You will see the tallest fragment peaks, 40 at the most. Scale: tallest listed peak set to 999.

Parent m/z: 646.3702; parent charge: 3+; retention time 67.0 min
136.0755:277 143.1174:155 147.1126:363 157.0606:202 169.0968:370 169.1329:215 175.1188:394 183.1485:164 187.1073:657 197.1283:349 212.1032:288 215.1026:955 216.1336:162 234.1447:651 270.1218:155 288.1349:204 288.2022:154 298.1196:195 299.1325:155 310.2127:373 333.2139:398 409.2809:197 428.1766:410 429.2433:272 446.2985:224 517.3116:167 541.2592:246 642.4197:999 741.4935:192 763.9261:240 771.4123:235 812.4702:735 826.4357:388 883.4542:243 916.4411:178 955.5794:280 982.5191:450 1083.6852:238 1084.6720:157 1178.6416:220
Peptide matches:
  VDVPNSEIKDVVPVIVSK	secure
Molecular formula: C87H149N21O28
Calculated monoisotopic mass: 1936.0881 Da
Precursor error: +0.3 ppm
Explained intensity: 66%
Taxon: Dreissena polymorpha
Measured neutral mass: 1936.089 Da
Order not fixed by the main ion series: V1-D2, P4-I8, D10-V11, P13-V14
Matched peaks:
  147.1126 y1
  169.1329 internal VP-28
  187.1073 a2
  197.1283 internal VP
  212.1032 internal PN
  215.1026 b2
  216.1336 y2-18
  234.1447 y2
  299.1325 internal PNS
  310.2127 internal PVI
  333.2139 y3
  409.2809 internal VPVI
  428.1766 internal PNSE
  446.2985 y4
  541.2592 internal PNSEI
  642.4197 y6
  741.4935 y7
  812.4702 y15^2
  955.5794 y9
  982.5191 b9
  1083.6852 y10

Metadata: Species: Dreissena polymorpha. The proteins had been digested by trypsin. Instrument for these spectra: Q Exactive.